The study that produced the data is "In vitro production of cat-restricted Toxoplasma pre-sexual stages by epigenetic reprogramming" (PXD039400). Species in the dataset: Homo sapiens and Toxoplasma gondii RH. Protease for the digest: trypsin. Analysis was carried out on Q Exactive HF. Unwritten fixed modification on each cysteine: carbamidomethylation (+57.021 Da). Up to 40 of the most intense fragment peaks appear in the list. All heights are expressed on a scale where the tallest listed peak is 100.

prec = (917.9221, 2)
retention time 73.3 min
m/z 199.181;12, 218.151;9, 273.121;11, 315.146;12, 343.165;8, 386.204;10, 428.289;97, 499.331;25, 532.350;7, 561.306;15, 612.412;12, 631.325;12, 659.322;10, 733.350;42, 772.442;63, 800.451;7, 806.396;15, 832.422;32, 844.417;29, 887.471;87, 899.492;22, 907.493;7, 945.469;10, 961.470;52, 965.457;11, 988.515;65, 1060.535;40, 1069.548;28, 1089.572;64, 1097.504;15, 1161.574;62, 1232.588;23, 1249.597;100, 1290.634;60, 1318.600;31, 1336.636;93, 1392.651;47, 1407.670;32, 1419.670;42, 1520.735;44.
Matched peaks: {"y5": 561.31, "y7 +GD": 733.35, "y8 +V": 832.42, "y9 +E": 961.47, "y10 +V": 1060.54, "y11 +T": 1161.57, "y12 +E": 1290.63, "y13 +E": 1419.67, "y14 +T": 1520.74}
Rank 1: DAGATEETVEVGDSLEGR
Estimated probability: 99%
Modified residues: none
Calculated monoisotopic mass: 1833.8228 Da
Precursor mass error: +3.7 ppm
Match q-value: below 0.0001
Organism: Toxoplasma gondii
Residues whose order the peaks leave open: D1-A4, G12-D13, S14-R18